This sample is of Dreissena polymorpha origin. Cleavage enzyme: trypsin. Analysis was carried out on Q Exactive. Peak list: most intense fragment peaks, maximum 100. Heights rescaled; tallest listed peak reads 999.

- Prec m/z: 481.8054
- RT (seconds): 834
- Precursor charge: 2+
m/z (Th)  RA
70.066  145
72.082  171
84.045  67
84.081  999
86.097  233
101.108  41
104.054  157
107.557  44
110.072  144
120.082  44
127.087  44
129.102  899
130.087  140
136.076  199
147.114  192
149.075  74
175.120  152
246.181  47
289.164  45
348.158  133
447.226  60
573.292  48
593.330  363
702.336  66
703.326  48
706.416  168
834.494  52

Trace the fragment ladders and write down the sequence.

The precursor at m/z 481.8054 with charge 2+ has a neutral mass of 961.596 Da.

With water plus a proton (19.018) as the starting point, the y ladder from the C-terminus reads:
y1 147.114: +128.096 = K
y2 246.181: +99.067 = V
y 593.330: +347.149 = an unassigned stretch
y 706.416: +113.086 = L/I
The whole peptide (MH+) lies 256.19 above the last y ion, matching tentatively K + K

Putting the steps together: {256.19}L{347.149}VK. This is not a full sequence. Each L may be isoleucine.

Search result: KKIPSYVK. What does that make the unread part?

The gap of 256.19 is KK, calculated 256.190.
The gap of 347.149 is PSY, calculated 347.148.
Peptide mass: 961.596 Da (calculated).

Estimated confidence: 0.99
Interpreted peaks: 70.066 P immonium | 72.082 V immonium | 84.081 K-17 immonium | 86.097 L/I immonium | 101.108 a1 | 129.102 y1-18 | 130.087 y1-17 | 136.076 Y immonium | 147.114 y1 | 246.181 y2 | 348.158 int(PSY) | 447.226 int(PSYV) | 593.330 y5 | 706.416 y6